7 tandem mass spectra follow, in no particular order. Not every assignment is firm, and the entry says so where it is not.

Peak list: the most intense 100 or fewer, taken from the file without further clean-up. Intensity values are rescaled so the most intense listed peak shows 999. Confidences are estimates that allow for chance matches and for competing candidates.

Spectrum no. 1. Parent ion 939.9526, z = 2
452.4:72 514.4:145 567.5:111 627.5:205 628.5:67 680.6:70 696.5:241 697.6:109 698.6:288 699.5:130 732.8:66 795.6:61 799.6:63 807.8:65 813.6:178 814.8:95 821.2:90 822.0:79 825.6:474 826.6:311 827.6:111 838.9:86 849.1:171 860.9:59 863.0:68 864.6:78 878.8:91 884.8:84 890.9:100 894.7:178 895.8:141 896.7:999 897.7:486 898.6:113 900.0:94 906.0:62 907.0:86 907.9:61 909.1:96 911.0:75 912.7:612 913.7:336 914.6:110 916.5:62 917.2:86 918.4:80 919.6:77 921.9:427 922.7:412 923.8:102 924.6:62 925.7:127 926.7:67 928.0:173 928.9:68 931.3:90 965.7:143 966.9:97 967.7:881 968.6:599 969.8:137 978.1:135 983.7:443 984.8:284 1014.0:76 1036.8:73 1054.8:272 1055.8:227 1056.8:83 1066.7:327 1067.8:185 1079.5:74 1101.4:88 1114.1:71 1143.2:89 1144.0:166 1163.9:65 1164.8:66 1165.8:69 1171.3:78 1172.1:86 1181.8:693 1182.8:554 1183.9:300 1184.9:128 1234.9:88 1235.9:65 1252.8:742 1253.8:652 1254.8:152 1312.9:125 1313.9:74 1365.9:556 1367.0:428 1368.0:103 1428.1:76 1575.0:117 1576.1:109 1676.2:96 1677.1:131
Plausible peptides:
  DLN(deam)GLLADVAAEEDFTGK | probable
Identified fragments: y4+ (452.4); y5+ (567.5); y6+ (696.5); y7+ (825.6); y8+ (896.7); y9+ (967.7); y10+ (1066.7); y11+ (1181.8); y12+ (1252.8); y13+ (1365.9); b5+ (514.4); b6+ (627.5); b7+ (698.6); b8+ (813.6); b9+ (912.7); b10+ (983.7); b11+ (1054.8); b13+ (1312.9); b14+ (1428.1); b15+ (1575.0); y11-H2O+ (1163.9); y11-NH3+ (1164.8); b7-H2O+ (680.6); b8-H2O+ (795.6); b9-H2O+ (894.7); b10-H2O+ (965.7); b11-H2O+ (1036.8); b12-H2O+ (1165.8); precursor-H2O++ (931.3); b6+ M+1 (628.5); y6+ M+1 (697.6); b7+ M+1 (699.5); b8+ M+1 (814.8); y7+ M+1 (826.6); y8+ M+1 (897.7); b9+ M+1 (913.7); b10-H2O+ M+1 (966.9); y9+ M+1 (968.6); b10+ M+1 (984.8); b11+ M+1 (1055.8); y10+ M+1 (1067.8); y11+ M+1 (1182.8); y12+ M+1 (1253.8); b13+ M+1 (1313.9); y13+ M+1 (1367.0); b15+ M+1 (1576.1)

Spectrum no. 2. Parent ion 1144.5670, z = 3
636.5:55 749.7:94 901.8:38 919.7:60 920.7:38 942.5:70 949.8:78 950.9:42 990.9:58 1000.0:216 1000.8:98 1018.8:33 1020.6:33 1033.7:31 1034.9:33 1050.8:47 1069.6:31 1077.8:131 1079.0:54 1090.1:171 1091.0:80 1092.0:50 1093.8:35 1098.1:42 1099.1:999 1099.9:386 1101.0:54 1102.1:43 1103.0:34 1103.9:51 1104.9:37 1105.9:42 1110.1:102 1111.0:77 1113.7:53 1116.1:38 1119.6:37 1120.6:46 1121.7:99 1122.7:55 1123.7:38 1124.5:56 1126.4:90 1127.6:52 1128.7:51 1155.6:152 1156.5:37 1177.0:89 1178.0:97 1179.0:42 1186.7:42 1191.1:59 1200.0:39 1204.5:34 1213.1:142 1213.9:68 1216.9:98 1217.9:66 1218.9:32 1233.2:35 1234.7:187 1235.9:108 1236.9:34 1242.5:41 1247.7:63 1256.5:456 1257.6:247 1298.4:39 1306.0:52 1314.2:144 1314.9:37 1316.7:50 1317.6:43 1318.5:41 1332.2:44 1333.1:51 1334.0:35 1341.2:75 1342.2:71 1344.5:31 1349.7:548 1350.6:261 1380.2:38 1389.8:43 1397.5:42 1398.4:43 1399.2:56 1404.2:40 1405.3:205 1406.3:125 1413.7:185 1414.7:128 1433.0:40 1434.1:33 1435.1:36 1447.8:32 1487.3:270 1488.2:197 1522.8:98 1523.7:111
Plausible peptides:
  ISDAAFQWSDIPTPVEHTEEVQ(deam)SILSSISSR via the M+1 peak | probable
Identified fragments: y7+ (749.7); y18++ (1000.0); y20++ (1099.1); y21++ (1155.6); y22++ (1213.1); y23++ (1256.5); y24++ (1349.7); y25++ (1413.7); y26++ (1487.3); y27++ (1522.8); y29+++ (1077.8); b10+ (1121.7); b11+ (1234.7); b21++ (1177.0); y20-H2O++ (1090.1); b10+ M+1 (1122.7); b11+ M+1 (1235.9)

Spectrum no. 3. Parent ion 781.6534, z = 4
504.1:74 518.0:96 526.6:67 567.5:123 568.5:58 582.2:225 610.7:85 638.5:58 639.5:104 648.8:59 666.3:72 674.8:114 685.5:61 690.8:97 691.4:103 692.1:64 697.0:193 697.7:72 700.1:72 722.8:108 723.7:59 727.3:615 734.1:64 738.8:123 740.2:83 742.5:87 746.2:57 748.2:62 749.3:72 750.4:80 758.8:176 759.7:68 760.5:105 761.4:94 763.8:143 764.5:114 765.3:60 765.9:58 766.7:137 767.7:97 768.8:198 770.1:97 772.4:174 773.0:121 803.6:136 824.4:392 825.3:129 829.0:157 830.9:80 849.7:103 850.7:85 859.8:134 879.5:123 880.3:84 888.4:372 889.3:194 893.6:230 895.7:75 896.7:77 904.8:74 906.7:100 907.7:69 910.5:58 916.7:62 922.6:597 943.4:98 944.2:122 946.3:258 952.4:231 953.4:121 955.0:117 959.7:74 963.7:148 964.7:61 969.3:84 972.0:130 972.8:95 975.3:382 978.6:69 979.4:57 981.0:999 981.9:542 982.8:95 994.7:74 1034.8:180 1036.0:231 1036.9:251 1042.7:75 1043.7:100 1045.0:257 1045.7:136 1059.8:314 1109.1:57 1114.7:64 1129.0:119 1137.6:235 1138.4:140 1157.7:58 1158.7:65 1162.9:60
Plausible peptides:
  IM(ox)IHQPLGGAQGQQ(deam)SDIEIQANEILHHK via the M+1 peak | unlikely
  IM(ox)IHQPLGGAQGQ(deam)QSDIEIQANEILHHK via the M+1 peak | unlikely
  IM(ox)IHQPLGGAQGQQSDIEIQAN(deam)EILHHK via the M+1 peak | unlikely
  IM(ox)IHQPLGGAQ(deam)GQQSDIEIQANEILHHK via the M+1 peak | unlikely
Identified fragments (best match): y14++ (824.4); y15++ (888.4); y17++ (981.0); y18++ (1045.0); y20++ (1109.1); y21++ (1137.6); b10++ (518.0); b14++ (738.8)

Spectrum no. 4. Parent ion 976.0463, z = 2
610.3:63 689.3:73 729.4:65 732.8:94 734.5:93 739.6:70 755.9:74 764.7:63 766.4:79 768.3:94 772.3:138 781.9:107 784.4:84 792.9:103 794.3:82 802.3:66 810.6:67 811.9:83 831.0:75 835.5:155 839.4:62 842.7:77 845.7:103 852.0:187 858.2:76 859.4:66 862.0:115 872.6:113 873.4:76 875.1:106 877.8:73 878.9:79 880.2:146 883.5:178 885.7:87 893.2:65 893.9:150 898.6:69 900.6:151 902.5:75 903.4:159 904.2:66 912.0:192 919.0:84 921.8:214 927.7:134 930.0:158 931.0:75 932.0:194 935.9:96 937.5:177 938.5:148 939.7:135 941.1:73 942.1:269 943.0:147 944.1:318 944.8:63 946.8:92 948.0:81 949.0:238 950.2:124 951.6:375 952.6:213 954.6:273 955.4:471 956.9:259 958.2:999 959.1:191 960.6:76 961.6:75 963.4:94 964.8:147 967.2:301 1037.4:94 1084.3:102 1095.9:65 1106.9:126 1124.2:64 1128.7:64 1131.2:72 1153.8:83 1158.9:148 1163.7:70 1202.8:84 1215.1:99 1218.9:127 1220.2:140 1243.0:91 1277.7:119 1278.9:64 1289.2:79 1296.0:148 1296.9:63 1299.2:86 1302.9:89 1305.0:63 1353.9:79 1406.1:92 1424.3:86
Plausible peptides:
  YLLHQHTIVLGEQATVK via the M+1 peak | possible
Identified fragments: y8+ (845.7); y9+ (944.8); y11+ (1158.9); y12+ (1296.0); b10+ (1218.9); y9-NH3+ (927.7); a6+ (764.7); y12+ M+1 (1296.9)

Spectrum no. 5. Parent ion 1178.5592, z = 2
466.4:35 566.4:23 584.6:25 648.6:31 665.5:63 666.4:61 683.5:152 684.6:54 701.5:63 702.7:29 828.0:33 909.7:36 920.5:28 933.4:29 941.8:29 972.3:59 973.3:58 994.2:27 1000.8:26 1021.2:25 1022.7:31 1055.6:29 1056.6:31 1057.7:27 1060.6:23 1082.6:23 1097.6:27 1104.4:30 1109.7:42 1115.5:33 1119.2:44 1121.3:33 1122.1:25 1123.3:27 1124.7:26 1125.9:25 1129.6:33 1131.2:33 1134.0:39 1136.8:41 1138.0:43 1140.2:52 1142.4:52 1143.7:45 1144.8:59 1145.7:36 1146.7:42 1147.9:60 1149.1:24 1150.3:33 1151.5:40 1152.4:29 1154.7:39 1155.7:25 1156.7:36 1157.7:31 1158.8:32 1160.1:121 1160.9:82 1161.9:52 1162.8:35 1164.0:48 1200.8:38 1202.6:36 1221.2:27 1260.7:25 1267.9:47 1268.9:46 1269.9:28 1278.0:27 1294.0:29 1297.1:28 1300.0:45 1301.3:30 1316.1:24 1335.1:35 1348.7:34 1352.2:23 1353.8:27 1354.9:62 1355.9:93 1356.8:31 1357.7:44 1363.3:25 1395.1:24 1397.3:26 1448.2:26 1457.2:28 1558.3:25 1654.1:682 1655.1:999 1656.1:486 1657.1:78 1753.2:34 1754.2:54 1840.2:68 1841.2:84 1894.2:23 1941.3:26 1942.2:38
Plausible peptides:
  GTGVVTSVPSDSPDDYMALSDLK via the M+2 peak | unlikely
Identified fragments: y11+ (1267.9); y12+ (1354.9); y15+ (1654.1); y17+ (1840.2); y18+ (1941.3); b8+ (701.5); b11+ (1000.8); b14+ (1300.0); b7-H2O+ (584.6); b8-H2O+ (683.5); b8-H2O+ M+1 (684.6); b8+ M+1 (702.7); y11+ M+1 (1268.9); y17+ M+1 (1841.2); y18+ M+1 (1942.2)

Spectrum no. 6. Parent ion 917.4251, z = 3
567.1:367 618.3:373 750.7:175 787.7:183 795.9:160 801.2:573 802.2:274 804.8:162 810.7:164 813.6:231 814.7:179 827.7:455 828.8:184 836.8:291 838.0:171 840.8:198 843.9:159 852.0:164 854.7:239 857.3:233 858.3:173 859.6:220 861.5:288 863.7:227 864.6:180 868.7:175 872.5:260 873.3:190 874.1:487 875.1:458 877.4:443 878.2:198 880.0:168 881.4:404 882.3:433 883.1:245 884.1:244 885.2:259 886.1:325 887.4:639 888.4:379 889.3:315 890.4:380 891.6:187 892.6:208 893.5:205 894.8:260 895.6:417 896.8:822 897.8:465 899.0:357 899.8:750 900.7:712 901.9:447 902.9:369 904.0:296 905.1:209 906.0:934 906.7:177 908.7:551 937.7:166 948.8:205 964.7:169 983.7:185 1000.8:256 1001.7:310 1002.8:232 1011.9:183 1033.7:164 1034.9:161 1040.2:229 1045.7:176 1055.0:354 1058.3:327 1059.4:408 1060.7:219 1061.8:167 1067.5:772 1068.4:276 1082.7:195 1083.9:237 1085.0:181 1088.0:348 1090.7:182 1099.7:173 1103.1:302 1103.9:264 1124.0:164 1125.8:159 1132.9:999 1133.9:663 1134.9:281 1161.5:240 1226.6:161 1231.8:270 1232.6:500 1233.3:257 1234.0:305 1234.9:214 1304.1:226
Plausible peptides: none found

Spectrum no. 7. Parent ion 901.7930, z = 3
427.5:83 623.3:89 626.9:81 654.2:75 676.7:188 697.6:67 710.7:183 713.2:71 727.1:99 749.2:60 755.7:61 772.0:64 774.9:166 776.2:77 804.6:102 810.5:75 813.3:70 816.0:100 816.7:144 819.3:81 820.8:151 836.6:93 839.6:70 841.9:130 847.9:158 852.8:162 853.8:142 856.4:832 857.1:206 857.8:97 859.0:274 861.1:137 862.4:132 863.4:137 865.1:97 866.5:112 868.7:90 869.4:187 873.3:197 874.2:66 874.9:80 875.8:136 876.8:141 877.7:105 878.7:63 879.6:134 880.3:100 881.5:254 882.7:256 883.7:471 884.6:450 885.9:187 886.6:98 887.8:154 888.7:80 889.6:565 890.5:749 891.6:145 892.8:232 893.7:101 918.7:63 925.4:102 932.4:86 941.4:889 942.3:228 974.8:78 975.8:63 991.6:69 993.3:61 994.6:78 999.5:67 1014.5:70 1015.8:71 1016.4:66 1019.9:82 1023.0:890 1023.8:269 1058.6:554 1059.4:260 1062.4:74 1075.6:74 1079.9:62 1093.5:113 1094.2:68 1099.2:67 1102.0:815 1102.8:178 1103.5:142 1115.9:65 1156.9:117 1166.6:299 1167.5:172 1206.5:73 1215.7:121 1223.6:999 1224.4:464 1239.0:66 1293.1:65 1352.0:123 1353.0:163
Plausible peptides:
  EKNESAYAVYQN(deam)HLSDRPVNVLR | unlikely
  EKNESAYAVYQNHLSDRPVN(deam)VLR | unlikely
  EKNESAYAVYQ(deam)NHLSDRPVNVLR | unlikely
Identified fragments (best match): y6+ (697.6); y7++ (427.5); y13++ (774.9); y14++ (856.4); y16++ (941.4); y17++ (1023.0); y18++ (1058.6); y20++ (1166.6); y21++ (1223.6); b15++ (868.7); y19++ or b19++ (1102.0)

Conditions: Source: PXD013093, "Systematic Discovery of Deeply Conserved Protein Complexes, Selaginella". The biological source of the sample is Selaginella moellendorffii. Peptides were produced with trypsin as the protease. Run on Orbitrap Fusion Lumos. The fragment scans are low resolution (about ±0.5 m/z).